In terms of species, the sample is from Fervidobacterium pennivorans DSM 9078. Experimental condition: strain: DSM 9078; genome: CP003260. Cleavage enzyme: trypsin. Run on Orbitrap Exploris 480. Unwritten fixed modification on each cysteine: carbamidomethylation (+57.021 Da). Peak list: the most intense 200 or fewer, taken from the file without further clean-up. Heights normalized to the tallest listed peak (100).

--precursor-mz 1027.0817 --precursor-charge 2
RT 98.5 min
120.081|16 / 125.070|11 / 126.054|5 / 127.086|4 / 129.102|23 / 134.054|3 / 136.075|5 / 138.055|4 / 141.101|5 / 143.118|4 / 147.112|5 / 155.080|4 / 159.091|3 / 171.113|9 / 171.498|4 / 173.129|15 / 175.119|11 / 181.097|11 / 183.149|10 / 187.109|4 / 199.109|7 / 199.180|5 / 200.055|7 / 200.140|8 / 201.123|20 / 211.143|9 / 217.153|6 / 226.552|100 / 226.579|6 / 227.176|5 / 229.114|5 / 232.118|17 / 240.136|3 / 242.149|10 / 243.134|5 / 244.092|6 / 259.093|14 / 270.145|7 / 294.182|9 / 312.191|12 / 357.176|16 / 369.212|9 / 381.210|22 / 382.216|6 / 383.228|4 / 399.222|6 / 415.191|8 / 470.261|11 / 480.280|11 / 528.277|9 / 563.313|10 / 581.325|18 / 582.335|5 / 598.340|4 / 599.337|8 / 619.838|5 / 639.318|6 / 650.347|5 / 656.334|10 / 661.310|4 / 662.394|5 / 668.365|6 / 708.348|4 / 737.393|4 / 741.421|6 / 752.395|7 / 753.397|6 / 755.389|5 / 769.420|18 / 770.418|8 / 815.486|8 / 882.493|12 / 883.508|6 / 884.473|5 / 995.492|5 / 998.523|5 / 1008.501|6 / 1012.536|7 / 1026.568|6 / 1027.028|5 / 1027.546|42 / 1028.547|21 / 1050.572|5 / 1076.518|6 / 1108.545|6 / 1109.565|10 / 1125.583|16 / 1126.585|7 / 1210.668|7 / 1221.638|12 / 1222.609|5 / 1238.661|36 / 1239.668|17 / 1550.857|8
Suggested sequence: GNKDIQIIENIPTLSVTVV
P(correct): 0.99
Lower-ranked matches: none found
Modifications: none; Molecular formula: C91H157N23O30; Precursor mass error: +1.1 ppm; Bond coverage: 9 of 18; Taxon: Fervidobacterium pennivorans; Neutral mass: 2052.149 Da; Termini: one end was not made by the enzyme
Peak labels: y2+ (217.153), y8+ (815.486), b4+ (415.191), b5+ (528.277), b6+ (656.334), b7+ (769.420), b8+ (882.493), b10+ (1125.583), b11+ (1238.661), b11++ (619.838), b12++ (668.365), b7-NH3+ (752.395), b10-NH3+ (1108.545), b11-NH3+ (1221.638), a7+ (741.421), a11+ (1210.668), IPT-H2O internal (294.182), IPT internal (312.191), DIQ internal (357.176), PTLS internal (399.222), DIQI internal (470.261), PTLSVT internal (599.337), b7-NH3+ iso1 (753.397), b7+ iso1 (770.418), b10+ iso1 (1126.585), b11+ iso1 (1239.668)